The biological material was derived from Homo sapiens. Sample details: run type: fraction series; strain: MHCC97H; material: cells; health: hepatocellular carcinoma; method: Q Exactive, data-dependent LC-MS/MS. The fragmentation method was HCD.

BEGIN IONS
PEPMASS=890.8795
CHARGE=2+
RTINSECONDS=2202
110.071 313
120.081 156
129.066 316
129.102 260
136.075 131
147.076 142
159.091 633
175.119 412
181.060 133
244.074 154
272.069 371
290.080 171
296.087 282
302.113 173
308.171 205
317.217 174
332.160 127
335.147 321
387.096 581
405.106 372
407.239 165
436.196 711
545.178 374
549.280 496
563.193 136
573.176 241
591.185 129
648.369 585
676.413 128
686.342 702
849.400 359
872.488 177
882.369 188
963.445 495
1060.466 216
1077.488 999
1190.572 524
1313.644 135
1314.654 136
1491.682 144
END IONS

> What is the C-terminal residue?
That is arginine (R).

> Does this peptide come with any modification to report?
Reportable modification: yes; carbamidomethylation on C2 and carbamidomethylation on C12.

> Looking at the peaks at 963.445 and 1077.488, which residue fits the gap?
Here the gap is 114.043, a match for asparagine (N) with its residue mass of 114.043.

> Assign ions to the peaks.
{"imm H": 110.071, "imm Y": 136.075, "imm W": 159.091, "y1": 175.119, "b2-H2O": 272.069, "b2": 290.080, "internal DW": 302.113, "y2": 335.147, "b3-H2O": 387.096, "b3": 405.106, "y3": 436.196, "y4": 549.280, "a4": 563.193, "b4-H2O": 573.176, "b4": 591.185, "y5": 686.342, "y6": 849.400, "p-NH3++": 882.369, "y7": 963.445, "y8-NH3": 1060.466, "y8": 1077.488, "y9": 1190.572, "y11": 1491.682}

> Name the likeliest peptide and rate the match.
1. EC(+57.02)DWLNNYHLTC(+57.02)R: 0.99

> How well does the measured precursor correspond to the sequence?
Taking 890.8801 as the calculated m/z, the error equals -0.7 ppm.

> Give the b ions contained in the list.
b2, b3 and b4.

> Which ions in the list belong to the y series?
y1, y2, y3, y4, y5, y6, y7, y8, y9 and y11.